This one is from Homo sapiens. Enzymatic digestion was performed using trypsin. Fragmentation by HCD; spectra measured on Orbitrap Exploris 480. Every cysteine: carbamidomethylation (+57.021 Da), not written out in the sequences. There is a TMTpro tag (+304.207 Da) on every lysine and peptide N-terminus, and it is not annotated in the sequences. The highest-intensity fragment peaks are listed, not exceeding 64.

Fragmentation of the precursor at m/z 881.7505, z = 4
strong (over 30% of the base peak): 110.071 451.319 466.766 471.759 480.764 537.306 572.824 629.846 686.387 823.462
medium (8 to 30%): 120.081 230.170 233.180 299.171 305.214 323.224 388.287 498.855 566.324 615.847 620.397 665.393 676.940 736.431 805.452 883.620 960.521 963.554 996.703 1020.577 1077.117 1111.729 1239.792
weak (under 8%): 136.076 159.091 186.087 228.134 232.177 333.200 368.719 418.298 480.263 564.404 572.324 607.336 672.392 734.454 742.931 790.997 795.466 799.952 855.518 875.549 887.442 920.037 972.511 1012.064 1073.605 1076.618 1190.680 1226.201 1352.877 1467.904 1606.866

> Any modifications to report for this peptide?
No, there is none to report.

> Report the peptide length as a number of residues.
It contains 23 residues.

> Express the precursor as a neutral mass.
3522.973 Da, found by subtracting 1.00728 from the m/z and multiplying the difference by 4.

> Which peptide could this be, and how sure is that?
NFVASHIANILNSEELDIQDLKK, 0.99

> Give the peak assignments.
y1 +K: 451.319
y2 +K: 883.620
y3 +L: 996.703
y3(2+): 498.855
y4 +D: 1111.729
y5 +Q: 1239.792
y5(2+): 620.397
y6 +I: 1352.877
y6(2+): 676.940
y7 +D: 1467.904
y7(2+): 734.454
y8(2+) +L: 790.997
y9(2+) +E: 855.518
y10(2+) +E: 920.037
y11(2+) +S: 963.554
y12(2+) +N: 1020.577
y13(2+) +L: 1077.117
y15(2+) +NI: 1190.680
y16(2+) +A: 1226.201
b2 +NF: 566.324
b3 +V: 665.393
b4 +A: 736.431
b5 +S: 823.462
b6 +H: 960.521
b6(2+): 480.764
b7 +I: 1073.605
b7(2+): 537.306
b8(2+) +A: 572.824
b9(2+) +N: 629.846
b10(2+) +I: 686.387
b11(2+) +L: 742.931
b12(2+) +N: 799.952
b15(2+) +SEE: 972.511
y12-NH3(2+): 1012.064
b5-H2O: 805.452
b6-H2O(2+): 471.759
a5: 795.466
internal-AN: 186.087
internal-NI: 228.134
internal-IAN: 299.171
imm H: 110.071
imm F: 120.081
cleaved tag: 305.214

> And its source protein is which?
Apolipoprotein B-100 (APOB, P04114), residues 591 to 613.

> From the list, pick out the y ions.
y1, y2, y3, y4, y5, y6, y7, y8, y9, y10, y11, y12, y13, y15 and y16.

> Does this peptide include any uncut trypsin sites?
After K22; 1 in total.